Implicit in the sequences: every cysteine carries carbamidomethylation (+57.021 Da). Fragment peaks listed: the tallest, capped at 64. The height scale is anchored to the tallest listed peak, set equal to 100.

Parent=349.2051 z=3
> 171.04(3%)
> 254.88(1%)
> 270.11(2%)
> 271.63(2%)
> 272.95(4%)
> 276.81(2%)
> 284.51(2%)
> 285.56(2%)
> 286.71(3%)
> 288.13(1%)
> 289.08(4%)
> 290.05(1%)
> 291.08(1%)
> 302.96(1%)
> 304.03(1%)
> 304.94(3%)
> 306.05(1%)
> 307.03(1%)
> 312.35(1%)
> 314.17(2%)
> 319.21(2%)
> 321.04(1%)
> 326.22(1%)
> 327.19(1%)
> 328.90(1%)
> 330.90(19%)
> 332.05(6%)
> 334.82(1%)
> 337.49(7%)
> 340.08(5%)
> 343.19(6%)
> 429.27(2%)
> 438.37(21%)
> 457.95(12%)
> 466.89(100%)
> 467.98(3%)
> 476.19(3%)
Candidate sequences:
1) LGGKLTGSANK (highly likely)
PTMs: none; Backbone bonds with an ion: 4 of 10; Protein match: Poly [ADP-ribose] polymerase 1 (Parp1, P11103); Location: 415-425; Protein's organism: Mus musculus; Observed mass: 1044.593 Da; Order not shown by the fragments: G3-L5, G7-K11
Annotation: 476.19 -> y5, 289.08 -> y6 2+, 438.37 -> y9 2+, 466.89 -> y10 2+, 171.04 -> b2, 457.95 -> y10-H2O 2+

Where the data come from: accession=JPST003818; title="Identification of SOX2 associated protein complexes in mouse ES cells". The sample was prepared from Mus musculus. Sample conditions: strain: E14 embryonic stem cells; material: whole-cell extract; genotype: stable expression of Flag-HA-tagged SOX2; treatment: pull-down bait: Flag-HA-SOX2; extract: tandem affinity purification (anti-Flag M2, anti-HA), SDS-PAGE gel band. Digestion protease: trypsin. Recorded on LTQ Orbitrap Velos Pro. The fragment scans are low resolution (about ±0.5 m/z).